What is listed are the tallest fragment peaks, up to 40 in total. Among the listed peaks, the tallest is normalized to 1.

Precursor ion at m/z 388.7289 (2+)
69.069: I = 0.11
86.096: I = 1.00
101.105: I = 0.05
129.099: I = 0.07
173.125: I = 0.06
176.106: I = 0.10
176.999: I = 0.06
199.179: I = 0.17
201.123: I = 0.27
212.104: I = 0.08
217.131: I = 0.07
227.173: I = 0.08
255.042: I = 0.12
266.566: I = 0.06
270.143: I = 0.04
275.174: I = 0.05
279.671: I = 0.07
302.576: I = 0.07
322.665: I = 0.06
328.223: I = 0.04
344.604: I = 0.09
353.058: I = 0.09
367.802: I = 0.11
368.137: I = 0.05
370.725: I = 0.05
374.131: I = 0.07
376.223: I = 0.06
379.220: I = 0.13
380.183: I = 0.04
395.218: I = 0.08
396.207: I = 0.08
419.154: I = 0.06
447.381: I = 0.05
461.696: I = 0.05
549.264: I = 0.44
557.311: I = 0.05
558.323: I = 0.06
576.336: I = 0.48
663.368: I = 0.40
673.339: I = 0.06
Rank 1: ISSLTQK [very likely]
PTMs: none | Molecular formula: C33H61N9O12 | Calculated monoisotopic mass: 775.4440 Da | Error: -0.9 ppm | Backbone bonds with an ion: 4 of 6 | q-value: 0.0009 | Observed mass: 775.443 Da
Peak assignments:
86.096  Imm-L/I
576.336  y5
663.368  y6
201.123  b2
279.671  y5-H2O++
376.223  y3
558.323  y5-H2O
275.174  y2
270.143  b3-H2O

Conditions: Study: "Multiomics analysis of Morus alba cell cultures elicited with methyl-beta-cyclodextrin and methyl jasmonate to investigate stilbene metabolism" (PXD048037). Sample from Morus alba. Recorded for this sample: material: suspension culture cells; extract: total protein, phenol extraction, tryptic digest; time: 72 h. Proteolysis: trypsin. MS instrument: 6550 iFunnel Q-TOF LC/MS | fragmentation: CID.